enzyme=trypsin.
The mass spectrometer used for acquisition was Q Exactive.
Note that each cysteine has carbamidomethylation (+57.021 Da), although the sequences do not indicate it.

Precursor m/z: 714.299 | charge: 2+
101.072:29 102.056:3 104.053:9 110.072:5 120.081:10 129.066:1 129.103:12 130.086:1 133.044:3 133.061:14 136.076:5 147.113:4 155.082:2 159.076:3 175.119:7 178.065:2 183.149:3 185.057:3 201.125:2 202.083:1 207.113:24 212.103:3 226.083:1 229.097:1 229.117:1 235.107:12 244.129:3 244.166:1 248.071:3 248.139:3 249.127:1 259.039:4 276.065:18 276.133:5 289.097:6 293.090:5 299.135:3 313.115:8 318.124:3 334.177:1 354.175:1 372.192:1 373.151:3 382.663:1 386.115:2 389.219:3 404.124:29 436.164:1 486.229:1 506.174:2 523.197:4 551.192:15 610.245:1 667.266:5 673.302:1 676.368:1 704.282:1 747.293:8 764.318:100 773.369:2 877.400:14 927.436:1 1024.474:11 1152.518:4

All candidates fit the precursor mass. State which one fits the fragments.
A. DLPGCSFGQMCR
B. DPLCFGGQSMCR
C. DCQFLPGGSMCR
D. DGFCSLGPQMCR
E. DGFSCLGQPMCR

C, sequence DCQFLPGGSMCR. Counting the matched b and y ions gives 3 for A, 1 for B, 10 for C, 1 for D and 1 for E.

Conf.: almost certain, 99%
Assigned peaks: 175.119 y1, 610.245 y5, 667.266 y6, 764.318 y7, 382.663 y7 2+, 877.400 y8, 1024.474 y9, 276.065 b2, 404.124 b3, 551.192 b4, 318.124 y2-NH3, 747.293 y7-NH3, 386.115 b3-H2O, 248.071 a2, 523.197 a4, 155.082 int(PG), 202.083 int(GGS), 212.103 int(PGG), 248.139 int(QF-CO), 276.133 int(QF), 289.097 int(CQ), 299.135 int(PGGS), 389.219 int(QFL), 436.164 int(CQF), 101.072 immonium Q, 104.053 immonium M, 120.081 immonium F, 133.044 immonium C(cam)